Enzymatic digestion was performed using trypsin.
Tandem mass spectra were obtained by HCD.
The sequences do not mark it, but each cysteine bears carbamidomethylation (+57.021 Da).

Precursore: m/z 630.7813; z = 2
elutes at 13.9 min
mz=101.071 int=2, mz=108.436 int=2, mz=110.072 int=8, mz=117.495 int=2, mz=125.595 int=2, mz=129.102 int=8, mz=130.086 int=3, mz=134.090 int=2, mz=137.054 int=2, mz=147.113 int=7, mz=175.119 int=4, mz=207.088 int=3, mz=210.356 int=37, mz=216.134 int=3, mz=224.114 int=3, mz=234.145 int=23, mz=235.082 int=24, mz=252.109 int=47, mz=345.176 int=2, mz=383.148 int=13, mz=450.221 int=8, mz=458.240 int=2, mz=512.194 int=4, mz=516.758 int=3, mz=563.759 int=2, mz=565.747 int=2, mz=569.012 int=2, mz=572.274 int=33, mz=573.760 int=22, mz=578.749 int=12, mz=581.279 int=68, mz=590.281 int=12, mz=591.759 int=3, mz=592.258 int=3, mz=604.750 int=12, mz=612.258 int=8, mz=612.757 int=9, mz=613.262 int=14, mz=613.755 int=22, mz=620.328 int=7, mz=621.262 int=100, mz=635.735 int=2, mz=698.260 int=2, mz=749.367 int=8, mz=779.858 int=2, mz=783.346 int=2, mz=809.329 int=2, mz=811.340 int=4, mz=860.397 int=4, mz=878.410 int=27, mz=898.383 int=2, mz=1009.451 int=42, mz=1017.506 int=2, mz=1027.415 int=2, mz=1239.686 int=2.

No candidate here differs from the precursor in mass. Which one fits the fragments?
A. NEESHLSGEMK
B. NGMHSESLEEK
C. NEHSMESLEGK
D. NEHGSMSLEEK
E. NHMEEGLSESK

Answer: E
Matched b and y fragment ions: 2 for A, 2 for B, 2 for C, 2 for D and 14 for E.

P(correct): 99%
Ions assigned:
- 110.072: imm. H
- 129.102: y1-H2O
- 130.086: y1-NH3
- 147.113: y1
- 216.134: y2-H2O
- 224.114: a2
- 234.145: y2
- 235.082: b2-NH3
- 252.109: b2
- 345.176: y3-H2O
- 383.148: b3
- 450.221: y4
- 512.194: b4
- 573.760: y10(2+)
- 620.328: y6
- 698.260: b6
- 749.367: y7
- 783.346: a7
- 811.340: b7
- 860.397: y8-H2O
- 878.410: y8
- 1009.451: y9
- 1027.415: b9